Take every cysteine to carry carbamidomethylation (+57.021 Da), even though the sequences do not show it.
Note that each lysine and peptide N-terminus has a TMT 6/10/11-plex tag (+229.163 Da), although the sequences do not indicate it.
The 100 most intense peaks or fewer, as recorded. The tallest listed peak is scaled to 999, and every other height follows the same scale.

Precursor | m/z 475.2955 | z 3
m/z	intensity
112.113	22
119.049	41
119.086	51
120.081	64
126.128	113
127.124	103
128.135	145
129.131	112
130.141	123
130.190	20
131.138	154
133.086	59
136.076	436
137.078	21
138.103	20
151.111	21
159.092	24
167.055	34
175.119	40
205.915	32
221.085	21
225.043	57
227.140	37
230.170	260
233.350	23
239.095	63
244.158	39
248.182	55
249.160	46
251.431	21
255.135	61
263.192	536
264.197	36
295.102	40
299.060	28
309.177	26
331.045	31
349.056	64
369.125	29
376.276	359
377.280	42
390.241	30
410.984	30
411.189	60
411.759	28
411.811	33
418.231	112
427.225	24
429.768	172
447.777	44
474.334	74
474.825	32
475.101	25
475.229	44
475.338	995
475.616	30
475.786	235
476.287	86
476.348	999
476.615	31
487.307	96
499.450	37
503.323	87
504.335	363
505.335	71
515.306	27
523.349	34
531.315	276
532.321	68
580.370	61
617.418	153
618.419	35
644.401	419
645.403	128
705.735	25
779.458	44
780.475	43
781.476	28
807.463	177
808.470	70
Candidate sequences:
1. GMILYLQK: 99%
Modified residues: only the fixed ones | Monoisotopic mass: 1422.8674 Da | Error: -1.9 ppm | Matched intensity: 46% | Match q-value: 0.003 | Source protein: PH and SEC7 domain-containing protein 1 (Psd, Q5DTT2) | Species: Mus musculus
Labelled peaks: 376.276 [y1], 504.335 [y2], 617.418 [y3], 780.475 [y4], 418.231 [b2], 531.315 [b3], 644.401 [b4], 807.463 [b5], 487.307 [y2-NH3], 244.158 [y2-NH3^2], 390.241 [a2], 503.323 [a3], 136.076 [Imm-Y], 230.170 [cleaved tag], 126.128 [reporter ion], 127.124 [reporter ion], 128.135 [reporter ion], 129.131 [reporter ion], 130.141 [reporter ion], 131.138 [reporter ion], 137.078 [Imm-Y M+1], 377.280 [y1 M+1], 505.335 [y2 M+1], 532.321 [b3 M+1], 618.419 [y3 M+1], 645.403 [b4 M+1], 781.476 [y4 M+1], 808.470 [b5 M+1]

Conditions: Organism(s): Mus musculus. Brain proteins digested, TMT-labelled, pooled, high-pH reversed-phase fractionated; LC-MS/MS on Q Exactive. Conditions of this sample: material: brain; tmt mix: wobbler and wild type; fraction: 12. The protease used was trypsin. The experiment used Q Exactive as its mass spectrometer.